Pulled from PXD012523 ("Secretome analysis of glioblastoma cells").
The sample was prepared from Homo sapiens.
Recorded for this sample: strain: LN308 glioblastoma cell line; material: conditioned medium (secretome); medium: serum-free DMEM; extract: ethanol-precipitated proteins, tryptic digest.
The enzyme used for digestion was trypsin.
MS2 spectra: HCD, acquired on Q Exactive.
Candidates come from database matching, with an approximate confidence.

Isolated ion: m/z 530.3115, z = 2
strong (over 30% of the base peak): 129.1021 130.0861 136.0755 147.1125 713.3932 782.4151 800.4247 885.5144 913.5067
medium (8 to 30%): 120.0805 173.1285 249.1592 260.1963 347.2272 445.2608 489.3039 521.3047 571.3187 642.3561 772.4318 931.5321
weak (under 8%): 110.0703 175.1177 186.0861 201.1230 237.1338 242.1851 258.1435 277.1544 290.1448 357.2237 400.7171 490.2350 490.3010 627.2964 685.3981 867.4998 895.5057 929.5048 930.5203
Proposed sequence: ISRVDAASLK [99%]
Elemental formula: C45H82N14O15
Theoretical neutral mass: 1058.6084 Da
Mass error: +0.0 ppm
Protein's organism: Homo sapiens
Observed mass: 1058.608 Da
Peak identities: 129.1021 = y1-H2O, 130.0861 = y1-NH3, 147.1125 = y1, 173.1285 = a2, 201.1230 = b2, 242.1851 = y2-H2O, 260.1963 = y2, 277.1544 = b5-H2O++, 347.2272 = y3, 357.2237 = b3, 400.7171 = b8++, 489.3039 = y5, 521.3047 = precursor-H2O++, 571.3187 = b5, 642.3561 = b6, 685.3981 = a7, 713.3932 = b7, 772.4318 = a8, 782.4151 = b8-H2O, 800.4247 = b8, 885.5144 = a9, 895.5057 = b9-H2O, 913.5067 = b9, 929.5048 = y9-NH3